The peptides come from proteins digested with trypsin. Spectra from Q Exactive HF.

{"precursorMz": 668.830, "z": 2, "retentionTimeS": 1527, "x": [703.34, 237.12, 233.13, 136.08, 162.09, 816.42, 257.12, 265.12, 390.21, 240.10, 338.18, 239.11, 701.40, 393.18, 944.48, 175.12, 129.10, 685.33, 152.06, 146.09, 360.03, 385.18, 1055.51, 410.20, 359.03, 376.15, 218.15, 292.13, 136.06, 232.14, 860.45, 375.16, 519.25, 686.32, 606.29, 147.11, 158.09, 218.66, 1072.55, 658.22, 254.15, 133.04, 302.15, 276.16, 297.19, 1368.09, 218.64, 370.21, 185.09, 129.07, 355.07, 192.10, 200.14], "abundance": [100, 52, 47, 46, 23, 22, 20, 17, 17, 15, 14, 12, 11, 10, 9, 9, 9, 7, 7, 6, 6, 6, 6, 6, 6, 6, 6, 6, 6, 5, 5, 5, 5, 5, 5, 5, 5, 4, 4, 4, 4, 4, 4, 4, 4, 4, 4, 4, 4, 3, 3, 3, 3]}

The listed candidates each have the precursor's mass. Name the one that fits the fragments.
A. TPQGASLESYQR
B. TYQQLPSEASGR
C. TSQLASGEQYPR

Candidate B. Matched b and y ions by option: 1 for A, 11 for B and 1 for C.

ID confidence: 99%
Marked peaks: Y immonium 136.08 | y1-NH3 158.09 | y1 175.12 | internal PS 185.09 | y2 232.14 | a2 237.12 | internal QQ 257.12 | b2 265.12 | internal YQ 292.13 | y3-NH3 302.15 | b3-H2O 375.16 | b3-NH3 376.15 | y4 390.21 | b3 393.18 | y5 519.25 | y6 606.29 | y7-H2O 685.33 | y7-NH3 686.32 | y7 703.34 | y8 816.42 | y9 944.48 | y10-NH3 1055.51 | y10 1072.55